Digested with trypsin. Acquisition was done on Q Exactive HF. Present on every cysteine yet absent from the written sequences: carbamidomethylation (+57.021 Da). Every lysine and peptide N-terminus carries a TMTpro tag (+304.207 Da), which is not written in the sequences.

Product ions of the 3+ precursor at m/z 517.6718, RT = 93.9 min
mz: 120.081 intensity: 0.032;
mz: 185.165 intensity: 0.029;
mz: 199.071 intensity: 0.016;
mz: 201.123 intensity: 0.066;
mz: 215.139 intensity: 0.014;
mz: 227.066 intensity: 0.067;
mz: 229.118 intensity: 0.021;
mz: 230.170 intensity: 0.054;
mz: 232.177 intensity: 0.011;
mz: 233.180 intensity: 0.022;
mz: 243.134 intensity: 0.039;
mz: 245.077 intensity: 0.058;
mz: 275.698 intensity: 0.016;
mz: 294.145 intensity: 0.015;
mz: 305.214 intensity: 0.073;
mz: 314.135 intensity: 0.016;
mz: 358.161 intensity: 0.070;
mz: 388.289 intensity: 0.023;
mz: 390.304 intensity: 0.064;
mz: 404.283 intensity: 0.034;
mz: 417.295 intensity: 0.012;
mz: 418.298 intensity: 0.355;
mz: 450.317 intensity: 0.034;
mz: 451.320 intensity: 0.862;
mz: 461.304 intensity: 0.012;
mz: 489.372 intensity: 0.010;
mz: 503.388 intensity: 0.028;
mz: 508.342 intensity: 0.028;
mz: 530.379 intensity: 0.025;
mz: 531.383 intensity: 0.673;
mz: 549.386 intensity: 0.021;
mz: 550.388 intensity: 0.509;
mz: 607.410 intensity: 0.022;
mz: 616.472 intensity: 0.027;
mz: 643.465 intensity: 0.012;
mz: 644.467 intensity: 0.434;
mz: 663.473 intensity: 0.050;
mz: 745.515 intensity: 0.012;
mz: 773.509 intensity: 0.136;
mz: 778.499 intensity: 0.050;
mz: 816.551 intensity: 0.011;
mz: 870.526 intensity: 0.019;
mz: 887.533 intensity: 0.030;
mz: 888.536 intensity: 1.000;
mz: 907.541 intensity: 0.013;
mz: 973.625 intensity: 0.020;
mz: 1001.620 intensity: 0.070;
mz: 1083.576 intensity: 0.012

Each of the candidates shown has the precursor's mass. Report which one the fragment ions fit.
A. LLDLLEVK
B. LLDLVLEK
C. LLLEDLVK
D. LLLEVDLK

Option C: LLLEDLVK.

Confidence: 99%
Labelled peaks:
451.320	y1 +K
550.388	y2 +V
275.698	y2(2+)
663.473	y3 +L
778.499	y4 +D
907.541	y5 +E
418.298	b1 +L
531.383	b2 +L
644.467	b3 +L
773.509	b4 +E
888.536	b5 +D
1001.620	b6 +L
870.526	b5-H2O
390.304	a1
503.388	a2
616.472	a3
745.515	a4
973.625	a6
201.123	int DL-CO
215.139	int LE-CO
227.066	int ED-H2O
229.118	int DL
243.134	int LE
245.077	int ED
358.161	int LED
305.214	whole tag